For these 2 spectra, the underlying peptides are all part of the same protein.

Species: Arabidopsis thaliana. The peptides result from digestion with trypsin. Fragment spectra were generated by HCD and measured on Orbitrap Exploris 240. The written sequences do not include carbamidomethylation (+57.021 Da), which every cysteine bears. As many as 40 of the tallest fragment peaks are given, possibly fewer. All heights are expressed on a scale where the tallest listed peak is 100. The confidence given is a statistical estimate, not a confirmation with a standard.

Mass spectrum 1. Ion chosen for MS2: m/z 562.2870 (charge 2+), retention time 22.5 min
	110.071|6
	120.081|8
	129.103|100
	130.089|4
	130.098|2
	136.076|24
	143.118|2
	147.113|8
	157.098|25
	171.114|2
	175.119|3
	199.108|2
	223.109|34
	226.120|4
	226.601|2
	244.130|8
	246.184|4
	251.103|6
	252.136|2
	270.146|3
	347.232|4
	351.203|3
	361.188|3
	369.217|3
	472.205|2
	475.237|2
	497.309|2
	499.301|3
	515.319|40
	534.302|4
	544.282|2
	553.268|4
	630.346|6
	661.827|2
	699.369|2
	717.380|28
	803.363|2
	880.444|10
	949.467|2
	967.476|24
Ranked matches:
#1 GVSYSDPATVK (prob. 99%)
Interpreted peaks:
y1: 147.113
y2: 246.184
y3: 347.232
y5: 515.319
y6: 630.346
y7: 717.380
y8: 880.444
y9: 967.476
b2: 157.098
b3: 244.130
y1-NH3: 130.089
y5-H2O: 497.309
y7-H2O: 699.369
y9-H2O: 949.467
y9-H2O(2+): 475.237
b3-H2O: 226.120
a2: 129.103
int SY-CO: 223.109
int SY: 251.103
int PAT-H2O: 252.136
int PAT: 270.146
int PATV: 369.217
imm(Y): 136.076

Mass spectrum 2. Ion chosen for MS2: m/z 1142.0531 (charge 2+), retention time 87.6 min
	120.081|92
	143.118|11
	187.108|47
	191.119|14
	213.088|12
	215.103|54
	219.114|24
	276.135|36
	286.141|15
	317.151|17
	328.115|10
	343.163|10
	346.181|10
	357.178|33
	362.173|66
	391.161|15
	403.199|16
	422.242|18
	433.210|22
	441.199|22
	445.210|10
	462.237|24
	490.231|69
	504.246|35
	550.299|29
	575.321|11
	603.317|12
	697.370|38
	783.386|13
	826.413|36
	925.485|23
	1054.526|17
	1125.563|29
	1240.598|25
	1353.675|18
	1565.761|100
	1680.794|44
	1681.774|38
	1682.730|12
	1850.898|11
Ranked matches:
#1 DVFAGIDPDLDAQ(deam)VEFGAFQK (prob. 99%)
Interpreted peaks:
y3: 422.242
y5: 550.299
y6: 697.370
y7: 826.413
y8: 925.485
y9: 1054.526
y10: 1125.563
y11: 1240.598
y12: 1353.675
y14: 1565.761
y14(2+): 783.386
y15: 1680.794
y17: 1850.898
b2: 215.103
b3: 362.173
b4: 433.210
b5: 490.231
b6: 603.317
a2: 187.108
a5: 462.237
a6: 575.321
int FA-CO: 191.119
int DP: 213.088
int FA: 219.114
int FQ: 276.135
int GID: 286.141
int DPD: 328.115
int AGID: 357.178
int IDPD: 441.199
imm(F): 120.081

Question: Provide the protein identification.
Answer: Photosystem II CP47 reaction center protein (psbB, P56777).

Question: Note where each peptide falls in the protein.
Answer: GVSYSDPATVK (408-418), DVFAGIDPDLDAQVEFGAFQK (477-497).

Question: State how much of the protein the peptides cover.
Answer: Coverage by residue: 32 of 508 (6%).